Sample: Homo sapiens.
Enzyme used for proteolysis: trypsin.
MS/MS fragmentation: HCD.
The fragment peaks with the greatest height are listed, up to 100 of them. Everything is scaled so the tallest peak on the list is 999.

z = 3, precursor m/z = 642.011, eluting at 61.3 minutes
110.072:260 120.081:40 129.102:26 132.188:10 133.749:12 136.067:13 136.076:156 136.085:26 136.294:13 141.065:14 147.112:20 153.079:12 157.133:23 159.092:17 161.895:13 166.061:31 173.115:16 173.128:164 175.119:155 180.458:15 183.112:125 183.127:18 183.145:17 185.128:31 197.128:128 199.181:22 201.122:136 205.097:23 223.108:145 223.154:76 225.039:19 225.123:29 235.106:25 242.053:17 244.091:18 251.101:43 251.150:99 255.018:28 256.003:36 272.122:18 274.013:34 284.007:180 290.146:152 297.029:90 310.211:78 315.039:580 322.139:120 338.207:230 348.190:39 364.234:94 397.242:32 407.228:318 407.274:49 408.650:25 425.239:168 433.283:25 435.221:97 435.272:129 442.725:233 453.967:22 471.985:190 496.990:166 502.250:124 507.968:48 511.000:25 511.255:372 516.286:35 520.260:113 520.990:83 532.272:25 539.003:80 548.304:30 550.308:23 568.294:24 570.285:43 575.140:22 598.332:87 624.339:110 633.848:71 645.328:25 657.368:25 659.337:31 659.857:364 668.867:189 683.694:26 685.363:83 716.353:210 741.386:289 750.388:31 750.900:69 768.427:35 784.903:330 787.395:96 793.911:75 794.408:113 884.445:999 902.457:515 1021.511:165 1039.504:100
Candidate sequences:
- (pyro)-QLLSYALIHPATTLEDR: 0.99
Modified residues: cyclisation to pyroglutamate on the N-terminus | Formula: C87H138N22O27 | Calculated mass: 1923.0102 Da | Source protein: Protein Smaug homolog 2 (SAMD4B, Q5PRF9) | Location: 124-140 | Observed mass: 1923.011 Da | Order not shown by the fragments: Q1-L2, P10-T13, L14-E15
Peak identities: 110.072 [H immonium]; 136.076 [Y immonium]; 157.133 [internal AL-CO]; 173.128 [internal LS-CO]; 175.119 [y1]; 183.112 [internal LS-H2O]; 185.128 [internal AL]; 197.128 [a2]; 201.122 [internal LS]; 223.108 [internal SY-CO]; 223.154 [internal IH-CO]; 225.123 [b2]; 235.106 [internal YA]; 251.101 [internal SY]; 251.150 [internal IH]; 290.146 [y2]; 310.211 [a3]; 322.139 [internal SYA]; 338.207 [b3]; 348.190 [internal YAL]; 364.234 [internal LIH]; 397.242 [a4]; 407.228 [b4-H2O]; 425.239 [b4]; 435.221 [internal LSYA]; 435.272 [internal ALIH]; 442.725 [y8-H2O++]; 511.255 [y9-H2O++]; 520.260 [y9++]; 532.272 [y4]; 568.294 [y10-NH3++]; 624.339 [y11-H2O++]; 659.337 [b6]; 659.857 [y12-H2O++]; 668.867 [y12++]; 716.353 [y6-H2O]; 741.386 [y13-H2O++]; 750.388 [y13++]; 784.903 [y14-H2O++]; 787.395 [y7-H2O]; 793.911 [y14++]; 794.408 [y14++ iso1]; 884.445 [y8-H2O]; 902.457 [y8]; 1021.511 [y9-H2O]